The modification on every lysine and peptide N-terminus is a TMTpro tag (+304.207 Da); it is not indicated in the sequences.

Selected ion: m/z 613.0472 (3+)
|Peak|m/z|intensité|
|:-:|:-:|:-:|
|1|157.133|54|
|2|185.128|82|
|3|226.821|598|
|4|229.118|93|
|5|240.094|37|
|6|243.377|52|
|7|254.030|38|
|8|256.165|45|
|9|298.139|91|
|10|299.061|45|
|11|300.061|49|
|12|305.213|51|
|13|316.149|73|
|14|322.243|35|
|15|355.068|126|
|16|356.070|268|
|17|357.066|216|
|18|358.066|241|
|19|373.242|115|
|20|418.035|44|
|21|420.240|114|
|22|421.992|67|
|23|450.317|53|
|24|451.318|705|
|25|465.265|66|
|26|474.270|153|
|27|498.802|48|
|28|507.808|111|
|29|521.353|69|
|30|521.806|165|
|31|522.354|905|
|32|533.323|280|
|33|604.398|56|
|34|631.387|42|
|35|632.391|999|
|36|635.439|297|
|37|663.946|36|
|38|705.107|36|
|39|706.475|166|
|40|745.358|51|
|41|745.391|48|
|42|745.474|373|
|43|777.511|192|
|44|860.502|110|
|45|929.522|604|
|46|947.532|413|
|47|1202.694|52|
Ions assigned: b3 (632.391), y2 (522.354), y1 (451.318), b6-H2O (929.522), b6 (947.532), b4 (745.474), y3 (635.439), b2 (533.323), y5 (777.511), y4 (706.475), b1 (420.240), b5 (860.502), int LN(deam) (229.118), int LN(deam)S-H2O (298.139), int IA (185.128), int LN(deam)S (316.149), a3 (604.398), int IA-CO (157.133), b9 (1202.694), cleaved tag (305.213), int IAA (256.165)
Call: DLVLN(deam)SIAALAK
Certainty: 0.99
Chemical formula: C71[13C]14H147N15[15N]4O24; Calculated monoisotopic mass: 1836.1217 Da; Mass error: -1.1 ppm; Share of listed intensity explained: 67%; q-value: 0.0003; Organism: Bdellovibrio bacteriovorus; Order taken from the database: none

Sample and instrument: Digestion enzyme: trypsin. Data were collected on Orbitrap Fusion Lumos.